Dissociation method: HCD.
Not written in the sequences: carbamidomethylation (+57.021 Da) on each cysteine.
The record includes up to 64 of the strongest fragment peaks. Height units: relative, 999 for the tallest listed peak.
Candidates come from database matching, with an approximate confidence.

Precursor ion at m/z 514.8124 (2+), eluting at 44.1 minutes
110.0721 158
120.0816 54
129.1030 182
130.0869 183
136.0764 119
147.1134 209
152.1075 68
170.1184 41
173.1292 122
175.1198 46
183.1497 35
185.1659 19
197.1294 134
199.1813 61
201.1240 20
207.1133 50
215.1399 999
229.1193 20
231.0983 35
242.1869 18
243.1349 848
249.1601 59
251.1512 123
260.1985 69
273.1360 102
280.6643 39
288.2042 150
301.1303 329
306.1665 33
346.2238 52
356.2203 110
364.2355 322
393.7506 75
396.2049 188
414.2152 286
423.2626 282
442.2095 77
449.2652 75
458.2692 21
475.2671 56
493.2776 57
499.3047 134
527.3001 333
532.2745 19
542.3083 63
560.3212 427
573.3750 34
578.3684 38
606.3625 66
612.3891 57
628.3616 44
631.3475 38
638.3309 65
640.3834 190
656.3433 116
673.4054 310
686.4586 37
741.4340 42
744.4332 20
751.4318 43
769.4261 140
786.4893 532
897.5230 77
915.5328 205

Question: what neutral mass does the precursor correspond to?
The m/z less the proton mass (1.00728), all multiplied by 2, is 1027.610 Da.

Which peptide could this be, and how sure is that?
LELLHYLK [99%]

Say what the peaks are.
147.1134 y1, 260.1985 y2, 423.2626 y3, 560.3212 y4, 280.6643 y4++, 673.4054 y5, 786.4893 y6, 393.7506 y6++, 915.5328 y7, 458.2692 y7++, 243.1349 b2, 356.2203 b3, 606.3625 b5, 769.4261 b6, 129.1030 y1-H2O, 130.0869 y1-NH3, 242.1869 y2-H2O, 542.3083 y4-H2O, 897.5230 y7-H2O, 449.2652 y7-H2O++, 215.1399 a2, 578.3684 a5, 741.4340 a6, 251.1512 LH internal, 273.1360 HY-CO internal, 301.1303 HY internal, 364.2355 LLH internal, 414.2152 LHY internal, 493.2776 ELLH internal, 527.3001 LLHY internal, 110.0721 imm. H, 136.0764 imm. Y

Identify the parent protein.
Small ribosomal subunit protein mS29 (DAP3, P51398), residues 106 to 113.